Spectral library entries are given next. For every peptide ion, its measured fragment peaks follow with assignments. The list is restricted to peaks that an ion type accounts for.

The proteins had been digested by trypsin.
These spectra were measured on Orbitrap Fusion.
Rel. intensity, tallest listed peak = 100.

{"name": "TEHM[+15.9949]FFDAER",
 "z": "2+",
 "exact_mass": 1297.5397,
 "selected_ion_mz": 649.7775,
 "peaks": [[175.118, 22, "y1"], [203.102, 8, "a2"], [350.146, 8, "b3-H2O"], [368.157, 34, "b3"], [375.199, 22, "y3"], [490.229, 11, "y4"], [502.735, 70, "y8-CH4SO++"], [515.194, 10, "b4"], [534.734, 100, "y8++"], [617.781, 54, "parent-CH4SO++"], [637.297, 25, "y5"], [784.366, 54, "y6"], [867.401, 46, "y7-CH4SO"], [931.399, 33, "y7"], [1004.465, 13, "y8-CH4SO"], [1068.448, 7, "y8"]]}
Estimated confidence: 99%

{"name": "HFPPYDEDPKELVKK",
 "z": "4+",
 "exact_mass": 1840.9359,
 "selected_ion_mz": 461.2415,
 "peaks": [[147.112, 21, "y1"], [217.081, 10, "int DE-CO"], [226.154, 11, "int PK"], [227.065, 6, "int DE-H2O"], [240.123, 5, "b4++"], [245.076, 20, "int DE"], [257.139, 11, "a2"], [275.207, 14, "y2"], [279.097, 6, "int YD"], [281.188, 5, "y7+++"], [285.134, 36, "b2"], [358.175, 12, "int PPY"], [360.104, 13, "int DED"], [364.176, 7, "b3-H2O"], [374.276, 6, "y3"], [382.187, 48, "b3"], [412.274, 13, "y7-H2O++"], [421.278, 100, "y7++"], [451.244, 11, "a4"], [468.281, 7, "int PKEL"], [470.293, 4, "int KELV"], [473.203, 14, "int PPYD"], [478.791, 7, "y8++"], [479.240, 41, "b4"], [487.359, 5, "y4"], [523.166, 5, "int YDED"], [534.308, 10, "y9-H2O++"], [543.313, 14, "y9++"], [567.350, 26, "int PKELV"], [591.822, 8, "y10-H2O++"], [598.392, 5, "y5-H2O"], [600.827, 73, "y10++"], [616.402, 19, "y5"], [642.305, 11, "b5"], [682.360, 35, "y11++"], [695.446, 11, "int PKELVK"], [717.270, 8, "int PPYDED"], [730.885, 4, "y12++"], [744.496, 12, "y6"], [757.331, 11, "b6"], [841.549, 32, "y7"]]}
Estimated confidence: 99%

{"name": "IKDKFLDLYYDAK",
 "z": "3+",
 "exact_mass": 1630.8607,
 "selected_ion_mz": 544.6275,
 "peaks": [[136.075, 63, "imm Y"], [147.112, 34, "y1"], [200.139, 16, "y2-H2O"], [201.124, 17, "y2-NH3"], [218.149, 100, "y2"], [242.186, 12, "b2"], [333.176, 13, "y3"], [496.242, 44, "y4"], [504.282, 16, "int DKFL"], [632.374, 20, "b5"], [659.304, 63, "y5"], [695.851, 59, "y11++"], [707.865, 20, "b11++"], [759.897, 77, "y12++"], [772.392, 33, "y6"], [860.485, 36, "b7"], [887.417, 34, "y7"], [973.570, 22, "b8"], [1000.493, 26, "y8"], [1147.577, 27, "y9"]]}
Estimated confidence: 99%

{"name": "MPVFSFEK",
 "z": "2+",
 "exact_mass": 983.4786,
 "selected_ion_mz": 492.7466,
 "peaks": [[104.052, 65, "imm M"], [120.080, 27, "imm F"], [129.102, 23, "y1-H2O"], [130.085, 13, "y1-NH3"], [147.112, 23, "y1"], [201.105, 15, "a2"], [276.158, 9, "y2"], [328.168, 19, "b3"], [423.223, 10, "y3"], [427.226, 100, "y7++"], [510.255, 26, "y4"], [639.309, 37, "y5-H2O"], [657.324, 87, "y5"], [756.391, 51, "y6"], [853.440, 89, "y7"]]}
Estimated confidence: 99%